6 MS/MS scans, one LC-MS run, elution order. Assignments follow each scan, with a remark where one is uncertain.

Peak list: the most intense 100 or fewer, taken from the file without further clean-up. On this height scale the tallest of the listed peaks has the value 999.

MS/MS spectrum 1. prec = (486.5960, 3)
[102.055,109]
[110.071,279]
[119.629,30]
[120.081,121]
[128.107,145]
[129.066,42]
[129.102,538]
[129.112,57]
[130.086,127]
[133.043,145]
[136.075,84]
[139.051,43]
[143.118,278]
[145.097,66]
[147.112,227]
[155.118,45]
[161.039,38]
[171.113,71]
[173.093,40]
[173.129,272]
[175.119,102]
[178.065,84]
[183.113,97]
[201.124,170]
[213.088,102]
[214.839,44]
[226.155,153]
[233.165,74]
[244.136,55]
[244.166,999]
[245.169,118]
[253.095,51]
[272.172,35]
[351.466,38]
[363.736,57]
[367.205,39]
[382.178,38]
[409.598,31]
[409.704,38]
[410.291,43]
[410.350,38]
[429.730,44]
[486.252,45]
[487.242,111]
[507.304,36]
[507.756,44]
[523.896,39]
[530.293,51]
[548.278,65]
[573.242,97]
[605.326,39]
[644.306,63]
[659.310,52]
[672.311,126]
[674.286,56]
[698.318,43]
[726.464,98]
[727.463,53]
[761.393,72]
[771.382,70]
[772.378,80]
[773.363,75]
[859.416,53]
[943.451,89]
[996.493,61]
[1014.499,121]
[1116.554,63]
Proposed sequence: unknown

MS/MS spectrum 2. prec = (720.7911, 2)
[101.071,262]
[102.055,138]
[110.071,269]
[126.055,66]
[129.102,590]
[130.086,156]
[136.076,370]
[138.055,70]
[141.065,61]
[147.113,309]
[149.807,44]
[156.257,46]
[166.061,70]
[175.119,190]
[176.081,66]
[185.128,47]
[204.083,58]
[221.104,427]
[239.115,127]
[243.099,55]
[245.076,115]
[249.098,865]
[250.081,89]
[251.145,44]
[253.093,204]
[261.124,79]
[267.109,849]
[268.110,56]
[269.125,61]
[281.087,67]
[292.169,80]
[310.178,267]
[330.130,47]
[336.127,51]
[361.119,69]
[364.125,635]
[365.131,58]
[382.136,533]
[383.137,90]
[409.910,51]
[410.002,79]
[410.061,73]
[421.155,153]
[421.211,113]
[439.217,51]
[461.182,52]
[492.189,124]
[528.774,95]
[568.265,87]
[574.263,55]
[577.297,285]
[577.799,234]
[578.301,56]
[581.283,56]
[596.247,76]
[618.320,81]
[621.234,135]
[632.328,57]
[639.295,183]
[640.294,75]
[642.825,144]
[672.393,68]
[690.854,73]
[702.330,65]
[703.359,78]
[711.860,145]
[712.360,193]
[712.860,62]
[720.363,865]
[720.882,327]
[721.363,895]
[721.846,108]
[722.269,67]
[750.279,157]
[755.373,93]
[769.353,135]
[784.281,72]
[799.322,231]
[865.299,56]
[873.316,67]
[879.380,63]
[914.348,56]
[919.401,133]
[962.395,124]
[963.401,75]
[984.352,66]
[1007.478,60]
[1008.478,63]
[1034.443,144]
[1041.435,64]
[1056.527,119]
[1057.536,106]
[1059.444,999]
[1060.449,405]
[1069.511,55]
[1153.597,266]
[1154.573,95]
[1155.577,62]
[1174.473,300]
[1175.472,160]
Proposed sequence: not identified

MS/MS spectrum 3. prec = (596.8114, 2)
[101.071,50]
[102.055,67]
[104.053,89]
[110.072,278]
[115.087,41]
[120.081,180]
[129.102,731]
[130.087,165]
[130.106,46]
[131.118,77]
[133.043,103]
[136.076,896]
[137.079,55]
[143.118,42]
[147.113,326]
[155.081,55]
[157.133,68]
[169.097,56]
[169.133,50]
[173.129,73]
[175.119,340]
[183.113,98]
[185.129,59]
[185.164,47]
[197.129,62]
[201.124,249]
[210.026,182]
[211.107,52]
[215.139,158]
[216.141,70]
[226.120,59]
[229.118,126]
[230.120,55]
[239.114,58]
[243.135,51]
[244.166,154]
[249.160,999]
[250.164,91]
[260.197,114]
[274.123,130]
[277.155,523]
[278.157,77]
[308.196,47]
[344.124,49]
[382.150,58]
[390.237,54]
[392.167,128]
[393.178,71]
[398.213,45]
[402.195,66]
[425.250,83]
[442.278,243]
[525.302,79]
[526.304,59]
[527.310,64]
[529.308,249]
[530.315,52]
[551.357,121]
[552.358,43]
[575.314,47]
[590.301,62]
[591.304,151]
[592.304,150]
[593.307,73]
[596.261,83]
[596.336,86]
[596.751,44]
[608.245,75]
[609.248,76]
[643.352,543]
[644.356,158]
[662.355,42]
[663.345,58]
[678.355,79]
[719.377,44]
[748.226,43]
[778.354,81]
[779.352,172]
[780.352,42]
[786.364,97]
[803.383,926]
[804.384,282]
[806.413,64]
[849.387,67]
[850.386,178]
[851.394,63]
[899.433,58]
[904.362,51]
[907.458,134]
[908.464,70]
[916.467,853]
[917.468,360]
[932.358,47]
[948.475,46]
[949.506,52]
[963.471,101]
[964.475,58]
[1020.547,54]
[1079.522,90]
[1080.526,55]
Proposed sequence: LYLC[+57.0215]NSPAVR
ID confidence: strong, 95%
PTMs: carbamidomethylation on C4
Ions assigned: imm(C(cam)) 133.043 | imm(Y) 136.076 | imm(Y) M+1 137.079 | internal-PA 169.097 | y(1) 175.119 | a(2) 249.160 | a(2) M+1 250.164 | internal-LC[+57.0215] 274.123 | b(2) 277.155 | b(2) M+1 278.157 | b(3) 390.237 | y(7)^2 402.195 | y(4)-NH3 425.250 | y(4) 442.278 | y(5) 529.308 | y(5) M+1 530.315 | y(6) 643.352 | y(6) M+1 644.356 | y(7) 803.383 | y(7) M+1 804.384 | y(8)-NH3 899.433 | y(8) 916.467 | y(8) M+1 917.468 | y(9) 1079.522 | y(9) M+1 1080.526

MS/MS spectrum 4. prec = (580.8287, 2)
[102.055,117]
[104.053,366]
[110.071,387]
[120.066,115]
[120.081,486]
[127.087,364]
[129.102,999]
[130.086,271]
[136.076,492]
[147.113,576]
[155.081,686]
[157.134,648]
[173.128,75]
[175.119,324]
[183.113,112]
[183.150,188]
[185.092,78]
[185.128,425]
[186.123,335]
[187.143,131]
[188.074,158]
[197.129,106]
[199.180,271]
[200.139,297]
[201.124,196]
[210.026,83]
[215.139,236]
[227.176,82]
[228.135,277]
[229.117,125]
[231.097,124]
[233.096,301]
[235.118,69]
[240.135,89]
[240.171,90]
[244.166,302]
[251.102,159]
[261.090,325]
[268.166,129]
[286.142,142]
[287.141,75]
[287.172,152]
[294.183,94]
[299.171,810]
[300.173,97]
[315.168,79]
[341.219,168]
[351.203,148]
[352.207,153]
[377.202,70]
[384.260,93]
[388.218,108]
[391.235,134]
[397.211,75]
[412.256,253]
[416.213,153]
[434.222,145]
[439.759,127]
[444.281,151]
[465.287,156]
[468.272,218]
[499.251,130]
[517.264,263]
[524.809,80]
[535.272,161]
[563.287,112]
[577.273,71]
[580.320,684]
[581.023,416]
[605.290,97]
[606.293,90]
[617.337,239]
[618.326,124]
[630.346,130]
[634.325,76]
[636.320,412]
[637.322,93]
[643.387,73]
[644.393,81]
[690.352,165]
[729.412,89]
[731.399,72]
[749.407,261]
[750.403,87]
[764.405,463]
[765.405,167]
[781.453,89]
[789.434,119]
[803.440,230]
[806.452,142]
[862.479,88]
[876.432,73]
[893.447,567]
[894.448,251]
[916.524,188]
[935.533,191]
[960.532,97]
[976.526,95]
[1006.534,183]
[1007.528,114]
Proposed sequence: ALNLLTTGKET
ID confidence: very strong, 99%
PTMs: none
Ions assigned: y(1)-H2O 102.055 | y(1) 120.066 | a(2) 157.134 | b(2) 185.128 | y(2)-H2O 231.097 | internal-TGK 287.172 | b(3) 299.171 | b(3) M+1 300.173 | internal-GKE 315.168 | internal-LNL 341.219 | y(3) 377.202 | a(4) 384.260 | internal-TTGK 388.218 | b(4) 412.256 | y(4)-H2O 416.213 | y(4) 434.222 | y(5)-H2O 517.264 | y(5) 535.272 | y(6) 636.320 | y(6) M+1 637.322 | y(7)-H2O 731.399 | y(7) 749.407 | y(7) M+1 750.403 | y(8) 862.479 | y(9) 976.526

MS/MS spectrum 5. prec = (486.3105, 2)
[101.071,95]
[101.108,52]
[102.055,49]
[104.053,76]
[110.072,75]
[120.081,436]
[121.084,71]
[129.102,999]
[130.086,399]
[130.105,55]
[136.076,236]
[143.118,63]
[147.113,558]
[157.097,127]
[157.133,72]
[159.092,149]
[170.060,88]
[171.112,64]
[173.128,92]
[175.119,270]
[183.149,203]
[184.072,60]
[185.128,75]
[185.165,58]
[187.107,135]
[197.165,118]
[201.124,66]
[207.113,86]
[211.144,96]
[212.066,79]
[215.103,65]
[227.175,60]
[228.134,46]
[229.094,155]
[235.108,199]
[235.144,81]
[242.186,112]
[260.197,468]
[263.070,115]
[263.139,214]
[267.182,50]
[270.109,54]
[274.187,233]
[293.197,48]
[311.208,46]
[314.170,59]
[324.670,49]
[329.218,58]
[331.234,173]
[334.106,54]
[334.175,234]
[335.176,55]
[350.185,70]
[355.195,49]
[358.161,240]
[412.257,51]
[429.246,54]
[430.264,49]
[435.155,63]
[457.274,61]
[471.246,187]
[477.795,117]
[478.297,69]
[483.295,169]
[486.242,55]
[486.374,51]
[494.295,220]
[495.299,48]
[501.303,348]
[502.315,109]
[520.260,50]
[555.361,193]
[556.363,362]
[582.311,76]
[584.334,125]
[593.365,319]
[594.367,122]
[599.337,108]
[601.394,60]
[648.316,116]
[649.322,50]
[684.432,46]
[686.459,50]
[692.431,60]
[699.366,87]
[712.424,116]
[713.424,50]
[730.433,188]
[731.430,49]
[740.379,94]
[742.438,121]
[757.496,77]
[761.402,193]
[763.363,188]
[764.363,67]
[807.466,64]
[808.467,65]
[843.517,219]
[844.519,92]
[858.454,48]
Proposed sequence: KIEDLLLK
ID confidence: strong, 85%
PTMs: none
Ions assigned: a(1) 101.108 | imm(E) 102.055 | y(1)-H2O 129.102 | y(1)-NH3 130.086 | y(1)-H2O M+1 130.105 | y(1) 147.113 | b(2) 242.186 | y(2) 260.197 | internal-IED 358.161 | internal-IEDL 471.246 | prec-NH3^2 477.795 | prec-NH3^2 M+1 478.297 | b(5)-NH3 582.311 | b(5) 599.337 | y(5) 601.394 | a(6) 684.432 | b(6) 712.424 | b(6) M+1 713.424 | y(6) 730.433 | y(6) M+1 731.430 | y(7) 843.517 | y(7) M+1 844.519
Apparently also in the isolation window: KTVTAM[+15.9949]DVVYALK (3+), giving b(3) 329.218 | y(3) 331.234 | b(4) 430.264 | y(4) 494.295 | b(5) 501.303 | y(5) 593.365 | y(6) 692.431 | b(7) 763.363

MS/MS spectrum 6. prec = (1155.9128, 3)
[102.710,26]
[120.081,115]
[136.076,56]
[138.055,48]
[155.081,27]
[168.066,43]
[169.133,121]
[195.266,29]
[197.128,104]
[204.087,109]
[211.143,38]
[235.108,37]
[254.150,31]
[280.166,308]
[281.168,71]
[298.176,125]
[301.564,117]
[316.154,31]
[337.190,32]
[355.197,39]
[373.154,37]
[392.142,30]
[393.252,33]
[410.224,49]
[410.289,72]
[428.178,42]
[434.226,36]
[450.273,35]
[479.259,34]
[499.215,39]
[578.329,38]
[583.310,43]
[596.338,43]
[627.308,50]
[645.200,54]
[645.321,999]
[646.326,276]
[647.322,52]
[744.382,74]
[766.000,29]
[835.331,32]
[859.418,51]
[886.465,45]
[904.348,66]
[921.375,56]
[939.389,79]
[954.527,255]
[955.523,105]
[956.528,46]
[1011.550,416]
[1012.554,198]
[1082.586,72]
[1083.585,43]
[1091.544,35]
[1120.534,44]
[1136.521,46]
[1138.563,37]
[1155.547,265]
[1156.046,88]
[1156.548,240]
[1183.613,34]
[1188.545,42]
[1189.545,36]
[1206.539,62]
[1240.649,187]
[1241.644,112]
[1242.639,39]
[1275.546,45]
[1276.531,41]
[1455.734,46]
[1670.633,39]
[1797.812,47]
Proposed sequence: no peptide assigned

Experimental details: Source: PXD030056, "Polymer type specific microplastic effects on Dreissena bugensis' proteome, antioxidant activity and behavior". The sample analysed here came from Dreissena rostriformis bugensis. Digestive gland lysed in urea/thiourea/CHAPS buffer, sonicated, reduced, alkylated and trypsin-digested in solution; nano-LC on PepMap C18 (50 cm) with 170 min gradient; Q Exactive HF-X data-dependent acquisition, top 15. Sample conditions: material: digestive gland. Enzyme: trypsin. The experiment used Q Exactive HF-X as its mass spectrometer.